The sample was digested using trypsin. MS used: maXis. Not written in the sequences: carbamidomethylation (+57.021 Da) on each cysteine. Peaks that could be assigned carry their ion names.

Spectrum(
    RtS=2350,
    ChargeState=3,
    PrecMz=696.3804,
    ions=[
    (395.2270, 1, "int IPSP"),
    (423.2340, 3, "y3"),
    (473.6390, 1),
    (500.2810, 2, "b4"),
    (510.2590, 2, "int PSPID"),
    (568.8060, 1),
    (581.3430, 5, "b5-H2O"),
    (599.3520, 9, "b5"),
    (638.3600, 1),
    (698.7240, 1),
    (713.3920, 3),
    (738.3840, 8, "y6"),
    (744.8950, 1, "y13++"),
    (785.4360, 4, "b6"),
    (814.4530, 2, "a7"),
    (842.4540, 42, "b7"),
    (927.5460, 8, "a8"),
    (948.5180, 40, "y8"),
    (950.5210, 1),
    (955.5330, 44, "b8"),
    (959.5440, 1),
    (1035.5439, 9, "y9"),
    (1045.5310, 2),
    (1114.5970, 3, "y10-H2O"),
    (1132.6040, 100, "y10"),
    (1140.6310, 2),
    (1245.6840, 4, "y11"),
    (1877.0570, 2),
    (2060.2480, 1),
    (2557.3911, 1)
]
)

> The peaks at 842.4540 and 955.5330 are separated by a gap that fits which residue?
The interval measures 113.0790 and matches leucine or isoleucine (L/I), residue mass 113.0841.

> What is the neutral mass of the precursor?
M = (m/z − 1.00728) × 3 = 2086.119 Da.

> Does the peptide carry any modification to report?
No, nothing to report.

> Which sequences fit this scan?
RITEVWGIPSPIDTVFTR
Assignment confidence: 99%
Could also be: -